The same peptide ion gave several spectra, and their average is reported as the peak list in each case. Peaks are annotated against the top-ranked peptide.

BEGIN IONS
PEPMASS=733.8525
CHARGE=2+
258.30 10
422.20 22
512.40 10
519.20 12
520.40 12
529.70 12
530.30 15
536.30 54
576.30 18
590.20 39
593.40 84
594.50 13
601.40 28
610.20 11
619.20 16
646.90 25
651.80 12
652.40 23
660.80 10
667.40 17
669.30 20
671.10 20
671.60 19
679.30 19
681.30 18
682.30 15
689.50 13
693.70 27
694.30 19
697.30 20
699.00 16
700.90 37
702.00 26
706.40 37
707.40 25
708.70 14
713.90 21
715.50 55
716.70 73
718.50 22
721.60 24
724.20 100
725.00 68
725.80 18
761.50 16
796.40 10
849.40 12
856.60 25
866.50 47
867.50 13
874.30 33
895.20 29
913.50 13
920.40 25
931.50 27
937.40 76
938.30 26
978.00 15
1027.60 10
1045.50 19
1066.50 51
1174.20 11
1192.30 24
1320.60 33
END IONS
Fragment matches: 593.40 = y5, 937.40 = y8, 536.30 = y4, 1066.50 = y9, 866.50 = y7, 590.20 = y10++, 706.40 = y6, 1320.60 = b12, 601.40 = b6, 931.50 = b9, 938.30 = y8 isotope, 646.90 = y11++, 920.40 = y8-NH3, 422.20 = y3, 1045.50 = b10, 576.30 = y5-NH3, 761.50 = b7, 530.30 = b5, 913.50 = b9-H2O, 594.50 = y5 isotope, 867.50 = y7 isotope, 849.40 = y7-NH3, 512.40 = b5-H2O, 1027.60 = b10-H2O
Top hit: SSLLEAC(cam)LGNM(ox)QK (secure, 99%)
Modified residues: carbamidomethylation on C7 and oxidation on M11 | Chemical formula: C59H103N17O22S2 | Calculated monoisotopic mass: 1465.6905 Da | Share of listed intensity explained: 42% | Backbone bonds with an ion: 10 of 12 | Protein's organism: Schizosaccharomyces pombe

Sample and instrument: Species of origin: Schizosaccharomyces pombe. Tandem mass spectra were obtained by CID. Fragment tolerance: 0.5 m/z.